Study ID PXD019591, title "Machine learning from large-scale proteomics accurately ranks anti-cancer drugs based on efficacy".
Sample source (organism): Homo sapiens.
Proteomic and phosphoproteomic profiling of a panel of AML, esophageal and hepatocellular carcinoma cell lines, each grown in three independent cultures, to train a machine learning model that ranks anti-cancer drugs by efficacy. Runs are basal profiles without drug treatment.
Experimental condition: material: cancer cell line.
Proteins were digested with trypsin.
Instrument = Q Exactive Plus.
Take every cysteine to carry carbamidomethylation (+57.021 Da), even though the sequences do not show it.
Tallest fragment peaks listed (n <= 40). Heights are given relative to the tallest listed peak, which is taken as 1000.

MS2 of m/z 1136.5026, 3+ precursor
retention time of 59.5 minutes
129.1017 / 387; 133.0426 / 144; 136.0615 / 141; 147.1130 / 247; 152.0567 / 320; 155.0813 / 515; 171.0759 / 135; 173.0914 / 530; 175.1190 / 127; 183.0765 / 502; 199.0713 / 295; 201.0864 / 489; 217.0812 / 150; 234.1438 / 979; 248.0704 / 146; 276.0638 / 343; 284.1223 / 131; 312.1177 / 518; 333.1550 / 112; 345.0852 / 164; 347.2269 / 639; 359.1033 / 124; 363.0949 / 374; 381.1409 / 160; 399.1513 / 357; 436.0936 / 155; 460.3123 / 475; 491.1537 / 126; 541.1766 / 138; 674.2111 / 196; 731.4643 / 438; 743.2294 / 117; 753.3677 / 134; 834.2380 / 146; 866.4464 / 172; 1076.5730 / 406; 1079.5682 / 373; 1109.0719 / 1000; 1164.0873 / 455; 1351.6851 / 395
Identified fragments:
147.1130: y1 +K
234.1438: y2 +S
347.2269: y3 +I
460.3123: y4 +L
731.4643: y7 +GTL
1079.5682: y11
1351.6851: y15
201.0864: b2 +EA
129.1017: y1-H2O
1109.0719: y23-H3PO4^2+
183.0765: b2-H2O
312.1177: b3-H2O
399.1513: b4-H2O
674.2111: b6-H2O
834.2380: b7-H2O
173.0914: a2
199.0713: internal-ES-H2O
217.0812: internal-ES
248.0704: internal-SC
276.0638: internal-CD
333.1550: internal-QGF
345.0852: internal-SCD-H2O
363.0949: internal-SCD
436.0936: internal-CDC
133.0426: immonium C(cam)
Candidates:
- EAESCDCLQGFQLTHS(ph)LGGGTGSGM(ox)GTLLISK (possible)
- EAESCDCLQGFQLT(ph)HSLGGGTGSGM(ox)GTLLISK (possible)
These differ only in where the modification sits.
Precursor neutral mass: 3406.486 Da